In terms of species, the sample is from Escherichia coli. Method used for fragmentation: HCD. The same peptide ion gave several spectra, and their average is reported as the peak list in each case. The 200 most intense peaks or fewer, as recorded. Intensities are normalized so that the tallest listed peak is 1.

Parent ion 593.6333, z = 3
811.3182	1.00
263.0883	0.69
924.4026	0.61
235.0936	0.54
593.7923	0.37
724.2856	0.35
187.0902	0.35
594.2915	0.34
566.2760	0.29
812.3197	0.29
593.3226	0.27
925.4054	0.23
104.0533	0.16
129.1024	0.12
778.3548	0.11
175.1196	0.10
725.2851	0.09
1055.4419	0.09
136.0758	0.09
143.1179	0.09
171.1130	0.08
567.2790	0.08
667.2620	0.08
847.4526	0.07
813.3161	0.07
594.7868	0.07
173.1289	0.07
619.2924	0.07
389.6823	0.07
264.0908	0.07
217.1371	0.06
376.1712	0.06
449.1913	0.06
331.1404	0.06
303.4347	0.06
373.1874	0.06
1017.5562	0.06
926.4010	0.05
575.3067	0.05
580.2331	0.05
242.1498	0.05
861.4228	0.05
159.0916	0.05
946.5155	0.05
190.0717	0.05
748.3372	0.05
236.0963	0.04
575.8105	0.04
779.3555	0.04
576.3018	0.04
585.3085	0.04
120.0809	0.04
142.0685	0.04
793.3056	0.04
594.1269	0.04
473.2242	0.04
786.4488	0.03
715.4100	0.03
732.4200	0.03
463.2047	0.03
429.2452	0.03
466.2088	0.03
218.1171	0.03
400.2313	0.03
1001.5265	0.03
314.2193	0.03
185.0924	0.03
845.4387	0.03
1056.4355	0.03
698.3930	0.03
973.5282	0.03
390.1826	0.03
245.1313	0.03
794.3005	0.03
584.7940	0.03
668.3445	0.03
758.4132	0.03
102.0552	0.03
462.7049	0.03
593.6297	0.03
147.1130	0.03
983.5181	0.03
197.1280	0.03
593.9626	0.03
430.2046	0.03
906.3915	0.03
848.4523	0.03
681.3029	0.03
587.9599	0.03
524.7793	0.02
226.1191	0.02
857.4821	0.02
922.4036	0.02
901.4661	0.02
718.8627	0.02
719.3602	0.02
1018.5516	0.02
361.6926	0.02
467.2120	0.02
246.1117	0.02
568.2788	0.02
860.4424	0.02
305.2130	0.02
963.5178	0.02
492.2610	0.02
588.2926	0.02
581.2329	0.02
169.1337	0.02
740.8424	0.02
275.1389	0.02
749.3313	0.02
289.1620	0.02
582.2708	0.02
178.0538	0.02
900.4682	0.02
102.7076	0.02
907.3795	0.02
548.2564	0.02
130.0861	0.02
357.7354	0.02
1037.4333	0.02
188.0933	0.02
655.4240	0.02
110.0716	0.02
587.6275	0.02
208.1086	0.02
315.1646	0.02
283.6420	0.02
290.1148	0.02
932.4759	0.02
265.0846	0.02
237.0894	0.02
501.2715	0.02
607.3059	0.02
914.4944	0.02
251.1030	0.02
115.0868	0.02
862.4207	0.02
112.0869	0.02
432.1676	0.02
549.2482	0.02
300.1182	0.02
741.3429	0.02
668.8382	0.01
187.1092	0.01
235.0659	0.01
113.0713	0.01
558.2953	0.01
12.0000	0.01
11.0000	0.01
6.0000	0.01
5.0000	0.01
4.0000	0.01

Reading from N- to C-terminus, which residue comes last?
That is arginine (R).

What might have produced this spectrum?
- GRKLSISDGSPDPYMR, probability 0.99

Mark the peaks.
104.0533 → imm(M)
112.0869 → imm(R-NH3)
136.0758 → imm(Y)
175.1196 → y1
283.6420 → y4 2+
389.6823 → y6 2+
390.1826 → y6 2+ isotope
429.2452 → b8 2+
492.2610 → b10-H2O 2+
501.2715 → b10 2+
548.2564 → y4-H2O
549.2482 → y4-NH3
566.2760 → y4
567.2790 → y4 isotope
568.2788 → y4 2nd isotope
587.6275 → precursor-H2O 3+
587.9599 → precursor-NH3 3+
588.2926 → precursor-NH3 3+ isotope
593.6297 → precursor 3+
593.9626 → precursor 3+ isotope
607.3059 → b12 2+
655.4240 → b6
681.3029 → y5
778.3548 → y6
779.3555 → y6 isotope
857.4821 → b8
861.4228 → y15 2+
914.4944 → b9
922.4036 → y8
973.5282 → a10
983.5181 → b10-H2O
1001.5265 → b10
1037.4333 → y9

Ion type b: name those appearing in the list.
b6, b8, b9, b10 and b12.

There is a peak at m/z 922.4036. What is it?
The signal at m/z 922.4036 is annotated y8: the last 8 residues (GSPDPYMR), charge 1+.

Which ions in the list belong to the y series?
y1, y4, y5, y6, y8, y9 and y15.